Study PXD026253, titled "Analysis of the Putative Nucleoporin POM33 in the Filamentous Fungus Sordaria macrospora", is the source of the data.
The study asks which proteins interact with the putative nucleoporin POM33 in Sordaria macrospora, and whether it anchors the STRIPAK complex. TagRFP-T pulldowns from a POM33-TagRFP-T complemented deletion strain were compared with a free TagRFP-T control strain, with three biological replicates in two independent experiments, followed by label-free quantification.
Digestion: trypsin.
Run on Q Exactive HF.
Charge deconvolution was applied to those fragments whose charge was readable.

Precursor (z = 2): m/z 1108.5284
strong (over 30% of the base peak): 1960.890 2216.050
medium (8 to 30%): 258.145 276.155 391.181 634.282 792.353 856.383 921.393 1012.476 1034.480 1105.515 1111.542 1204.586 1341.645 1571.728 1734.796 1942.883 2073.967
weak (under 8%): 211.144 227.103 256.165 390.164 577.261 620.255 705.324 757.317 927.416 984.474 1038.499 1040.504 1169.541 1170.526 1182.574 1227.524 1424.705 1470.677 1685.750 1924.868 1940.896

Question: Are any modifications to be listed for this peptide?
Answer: Modifications to report: none.

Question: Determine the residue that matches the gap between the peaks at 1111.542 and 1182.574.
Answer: The two peaks differ by 71.032; this matches alanine (A), residue mass 71.037.

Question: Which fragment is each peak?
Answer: 211.144 [int(LP)], 227.103 [int(PE)], 256.165 [b3], 258.145 [y2-H2O], 276.155 [y2], 390.164 [int(PEY)], 391.181 [y3], 577.261 [y4], 620.255 [int(PEYTE)], 634.282 [y5], 705.324 [y6], 757.317 [int(PEYTEH)], 792.353 [y7], 921.393 [y8], 984.474 [a9], 1012.476 [b9], 1034.480 [y9], 1105.515 [y10], 1111.542 [b10], 1182.574 [b11], 1204.586 [y11], 1341.645 [y12], 1424.705 [b13], 1470.677 [y13], 1571.728 [y14], 1734.796 [y15], 1940.896 [b18], 1942.883 [y17-H2O], 1960.890 [y17], 2073.967 [y18], 2216.050 [p]

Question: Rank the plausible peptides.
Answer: AALPEYTEHVALESAGWDEK (99%)

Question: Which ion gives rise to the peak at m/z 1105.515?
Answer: The identity of the m/z 1105.515 peak is y10: the last 10 residues (ALESAGWDEK), charge 1+.